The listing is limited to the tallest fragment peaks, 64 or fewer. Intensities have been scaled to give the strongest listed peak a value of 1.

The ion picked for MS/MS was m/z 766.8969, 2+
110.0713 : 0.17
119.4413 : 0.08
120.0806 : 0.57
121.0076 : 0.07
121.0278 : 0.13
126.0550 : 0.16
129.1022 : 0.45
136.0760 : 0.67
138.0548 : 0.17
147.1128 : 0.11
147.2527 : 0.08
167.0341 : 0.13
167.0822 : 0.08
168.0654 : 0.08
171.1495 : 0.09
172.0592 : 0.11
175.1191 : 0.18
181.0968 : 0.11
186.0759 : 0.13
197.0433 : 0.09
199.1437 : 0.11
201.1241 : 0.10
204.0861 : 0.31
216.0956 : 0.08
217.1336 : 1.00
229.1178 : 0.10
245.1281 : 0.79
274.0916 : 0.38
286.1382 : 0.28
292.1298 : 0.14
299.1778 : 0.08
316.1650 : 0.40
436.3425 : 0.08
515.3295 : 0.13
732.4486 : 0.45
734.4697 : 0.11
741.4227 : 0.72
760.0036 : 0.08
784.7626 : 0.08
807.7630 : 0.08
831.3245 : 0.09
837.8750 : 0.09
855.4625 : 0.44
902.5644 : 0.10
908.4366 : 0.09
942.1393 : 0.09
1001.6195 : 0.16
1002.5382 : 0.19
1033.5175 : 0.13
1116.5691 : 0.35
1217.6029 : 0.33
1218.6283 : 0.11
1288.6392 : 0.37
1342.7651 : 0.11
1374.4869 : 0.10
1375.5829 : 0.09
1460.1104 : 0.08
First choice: PFATNFNPEINLR, 0.99
Modifications: none
Formula: C70H105N19O20
Neutral mass: 1531.779 Da
Stretches of unproven order: P1-F2, P8-E9, I10-L12
Explained peaks: 120.0806 -> imm. F; 175.1191 -> y1; 216.0956 -> internal-TN; 217.1336 -> a2; 245.1281 -> b2; 316.1650 -> b3; 515.3295 -> y4; 741.4227 -> y6; 855.4625 -> y7; 1002.5382 -> y8; 1116.5691 -> y9; 1288.6392 -> y11

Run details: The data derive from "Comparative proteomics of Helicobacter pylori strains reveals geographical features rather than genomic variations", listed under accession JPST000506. Sample details: organism: Helicobacter pylori. Proteins were proteolysed with trypsin.